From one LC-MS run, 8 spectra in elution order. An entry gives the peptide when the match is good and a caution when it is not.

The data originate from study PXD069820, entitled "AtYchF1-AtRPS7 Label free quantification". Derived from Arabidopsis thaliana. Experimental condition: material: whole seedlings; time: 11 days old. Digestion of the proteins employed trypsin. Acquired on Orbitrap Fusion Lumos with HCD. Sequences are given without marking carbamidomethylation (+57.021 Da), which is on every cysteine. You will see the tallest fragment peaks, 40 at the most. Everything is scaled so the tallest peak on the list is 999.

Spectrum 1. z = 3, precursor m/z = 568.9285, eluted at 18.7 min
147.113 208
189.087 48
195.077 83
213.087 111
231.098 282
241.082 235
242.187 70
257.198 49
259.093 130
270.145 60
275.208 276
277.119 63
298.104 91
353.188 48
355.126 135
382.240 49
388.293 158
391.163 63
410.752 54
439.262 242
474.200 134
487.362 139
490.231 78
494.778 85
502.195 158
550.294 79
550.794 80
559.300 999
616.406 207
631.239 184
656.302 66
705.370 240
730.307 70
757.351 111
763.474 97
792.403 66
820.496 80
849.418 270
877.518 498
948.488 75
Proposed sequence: YDKSPEEVTGEEHGK (prob. 60%)
Ions assigned:
y1 147.113
y7 757.351
y6 656.302

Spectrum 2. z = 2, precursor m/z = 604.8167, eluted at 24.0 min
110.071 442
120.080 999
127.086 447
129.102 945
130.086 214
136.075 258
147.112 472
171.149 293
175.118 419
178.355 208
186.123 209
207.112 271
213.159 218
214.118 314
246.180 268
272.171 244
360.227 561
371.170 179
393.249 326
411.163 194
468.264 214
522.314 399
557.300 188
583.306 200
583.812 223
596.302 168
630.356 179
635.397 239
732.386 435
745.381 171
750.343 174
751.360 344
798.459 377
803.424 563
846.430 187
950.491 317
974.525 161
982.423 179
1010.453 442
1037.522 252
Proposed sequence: K[Carbamyl]SFADNATALK (prob. 85%)
Chemical formula: C52H85N15O18
Calculated mass: 1207.6197 Da
Bonds covered: 5 of 10
Ions assigned:
imm(F) 120.080
y1-H2O 129.102
y8 803.424
y1 147.112
y7 732.386
y9 950.491
y10 1037.522
y1-NH3 130.086
precursor-NH3 2+ 596.302

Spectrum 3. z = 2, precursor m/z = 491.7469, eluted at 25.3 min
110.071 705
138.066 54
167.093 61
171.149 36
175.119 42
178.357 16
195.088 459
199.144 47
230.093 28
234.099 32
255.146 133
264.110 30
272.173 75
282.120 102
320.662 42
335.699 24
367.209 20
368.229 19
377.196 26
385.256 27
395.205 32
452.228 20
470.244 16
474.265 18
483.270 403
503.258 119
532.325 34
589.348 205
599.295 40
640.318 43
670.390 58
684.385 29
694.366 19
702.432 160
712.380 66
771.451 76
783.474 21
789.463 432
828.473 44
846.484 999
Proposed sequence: [Carbamyl]-WIHPSSGR (prob. 55%)
Ions assigned:
imm(H) 110.071
y5 503.258
y6 640.318
y6 2+ 320.662
y1 175.119
b1 230.093

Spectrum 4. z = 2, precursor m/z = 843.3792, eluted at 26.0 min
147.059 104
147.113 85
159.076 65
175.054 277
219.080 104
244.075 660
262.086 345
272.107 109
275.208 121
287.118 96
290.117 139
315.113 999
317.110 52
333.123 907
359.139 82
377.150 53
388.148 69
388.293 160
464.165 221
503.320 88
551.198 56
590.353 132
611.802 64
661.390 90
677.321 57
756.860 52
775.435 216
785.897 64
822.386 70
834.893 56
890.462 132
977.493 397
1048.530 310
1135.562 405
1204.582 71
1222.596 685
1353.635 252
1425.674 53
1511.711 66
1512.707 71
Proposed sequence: [Carbamyl]-MSAMSSASDNASDLKK (prob. 90%)
Chemical formula: C65H112N20O28S2
Calculated mass: 1684.7396 Da
Bonds covered: 15 of 15
Ions assigned:
b3-H2O 315.113
b3 333.123
y12 1222.596
b2-H2O 244.075
y11 1135.562
y9 977.493
b2 262.086
y10 1048.530
b1 175.054
y13 1353.635
b4 464.165
y7 775.435
y3 388.293
internal SAM 290.117
y5 590.353
y8 890.462
y2 275.208
internal SAM-H2O 272.107
internal MS 219.080
a1 147.059
y6 661.390
y4 503.320
y1 147.113
y12-H2O 1204.582
y15 13C 1512.707
internal ASDN 388.148
y15 1511.711
internal SA 159.076
y12 2+ 611.802
y13 2+ 677.321
b5 551.198
internal SAMS 377.150
internal SDN 317.110

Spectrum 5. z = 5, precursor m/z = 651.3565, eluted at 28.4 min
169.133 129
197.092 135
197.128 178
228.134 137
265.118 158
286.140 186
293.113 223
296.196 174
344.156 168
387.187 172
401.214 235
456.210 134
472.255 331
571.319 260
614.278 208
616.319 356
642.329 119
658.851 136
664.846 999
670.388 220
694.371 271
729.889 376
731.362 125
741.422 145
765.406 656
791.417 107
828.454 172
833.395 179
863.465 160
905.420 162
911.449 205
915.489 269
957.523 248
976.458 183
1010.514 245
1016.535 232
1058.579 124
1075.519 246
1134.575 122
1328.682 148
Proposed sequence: LPGHKKPEDGSAVAAAPVVVPPPVEEAHPVEK via the M+1 peak (prob. 90%)
Chemical formula: C147H235N39O44
Calculated mass: 3250.7350 Da
Bonds covered: 8 of 31
Ions assigned:
y12 2+ 664.846
b16 2+ 765.406
b15 2+ 729.889
y11 2+ 616.319
b14 2+ 694.371
internal PVV 296.196
b18 2+ 863.465
y12 1328.682
b13 2+ 658.851
y10 1134.575

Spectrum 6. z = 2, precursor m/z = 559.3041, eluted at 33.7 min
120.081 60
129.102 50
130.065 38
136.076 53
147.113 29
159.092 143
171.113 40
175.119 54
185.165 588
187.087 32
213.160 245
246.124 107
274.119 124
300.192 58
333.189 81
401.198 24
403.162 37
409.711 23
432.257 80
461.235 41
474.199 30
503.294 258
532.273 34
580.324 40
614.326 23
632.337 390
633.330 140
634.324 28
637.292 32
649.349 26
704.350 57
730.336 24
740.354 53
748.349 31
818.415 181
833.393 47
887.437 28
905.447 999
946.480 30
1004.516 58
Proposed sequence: LVSWEAVSAR (prob. 99%)
Chemical formula: C50H80N14O15
Calculated mass: 1116.5928 Da
Bonds covered: 8 of 9
Ions assigned:
y8 905.447
a2 185.165
y6 632.337
y5 503.294
b2 213.160
y7 818.415
imm(W) 159.092
internal SW 274.119
internal SW-CO 246.124
y3 333.189
y4 432.257
b3 300.192
y9 1004.516
y1 175.119
internal AV 171.113
internal SWE 403.162
internal SWEA 474.199
y8-H2O 887.437
y7-NH3 2+ 401.198
y6-H2O 614.326
y7 2+ 409.711

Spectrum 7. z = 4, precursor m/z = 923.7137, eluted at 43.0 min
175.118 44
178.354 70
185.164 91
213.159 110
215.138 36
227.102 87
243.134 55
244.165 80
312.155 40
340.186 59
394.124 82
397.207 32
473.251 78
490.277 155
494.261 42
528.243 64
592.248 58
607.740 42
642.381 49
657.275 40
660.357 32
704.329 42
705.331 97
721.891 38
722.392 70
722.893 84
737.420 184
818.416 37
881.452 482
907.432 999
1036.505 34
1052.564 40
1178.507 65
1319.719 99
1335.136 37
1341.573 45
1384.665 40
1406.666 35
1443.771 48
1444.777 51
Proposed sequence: IVIEEPEIVNNEETSVHESESLKENAEPVEAVK via the M+1 peak (prob. 60%)
Ions assigned:
b2 213.159
a2 185.164
y6 642.381
y25 2+ 1384.665
y24 2+ 1335.136
y28 3+ 1036.505

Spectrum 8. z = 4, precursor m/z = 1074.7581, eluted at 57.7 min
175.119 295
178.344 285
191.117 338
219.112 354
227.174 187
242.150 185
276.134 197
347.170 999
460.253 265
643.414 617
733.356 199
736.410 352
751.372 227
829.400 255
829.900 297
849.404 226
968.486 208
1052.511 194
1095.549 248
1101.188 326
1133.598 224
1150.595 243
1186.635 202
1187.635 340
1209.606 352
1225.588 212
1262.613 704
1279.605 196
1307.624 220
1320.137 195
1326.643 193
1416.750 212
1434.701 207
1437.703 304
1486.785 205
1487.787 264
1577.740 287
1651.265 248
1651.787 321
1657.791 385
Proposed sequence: AFQLYDSGIFDGSCGTQ[Deamidated]LDHGVVAVGYGTENGKDYWIVR (prob. 50%); else AFQLYDSGIFDGSCGTQLDHGVVAVGYGTENGKDYWIVR via the M+1 peak (prob. 25%)
Deamidation and a 13C precursor both add about 1 Da.
Ions assigned, assuming the first:
b3 347.170
y10-NH3 1262.613
y14 1657.791
b2 219.112
y5 736.410
a2 191.117
y30 3+ 1101.188
y12 1437.703
y14 2+ 13C 829.900
y1 175.119
y29 2+ 1577.740
b4 460.253
y14 2+ 829.400
y30 2+ 1651.265
y9 1150.595
internal FQ 276.134
y35 3+ 1279.605
internal QL 242.150